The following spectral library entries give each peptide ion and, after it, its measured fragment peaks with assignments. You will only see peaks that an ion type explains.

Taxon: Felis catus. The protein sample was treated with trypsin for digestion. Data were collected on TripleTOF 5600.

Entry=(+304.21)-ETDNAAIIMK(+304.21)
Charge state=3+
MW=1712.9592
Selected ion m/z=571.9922
305.212 22 [whole tag], 434.257 65 [b1], 451.315 100 [y1], 535.301 23 [b2], 582.353 75 [y2], 650.336 40 [b3], 695.451 31 [y3], 764.373 76 [b4],
835.406 85 [b5], 906.453 54 [b6], 1019.547 25 [b7]
Est. probability: 99%

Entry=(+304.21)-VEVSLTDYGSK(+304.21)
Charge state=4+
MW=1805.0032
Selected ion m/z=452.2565
136.076 100 [immonium Y], 305.211 50 [whole tag], 376.286 14 [a1], 404.278 67 [b1], 505.329 9 [a2], 533.323 78 [b2], 538.347 22 [y2], 577.368 8 [y3-H2O],
595.366 26 [y3], 632.379 13 [b3], 701.403 18 [b4-H2O], 719.428 15 [b4], 758.425 8 [y4]
Est. probability: 99%

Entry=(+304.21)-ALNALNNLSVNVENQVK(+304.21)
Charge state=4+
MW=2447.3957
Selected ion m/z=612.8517
376.249 23 [b1], 451.313 100 [y1], 489.342 7 [b2], 603.371 36 [b3], 661.417 6 [y3-NH3], 674.412 31 [b4], 787.504 7 [b5], 901.529 7 [b6],
1128.659 7 [b8]
Est. probability: 99%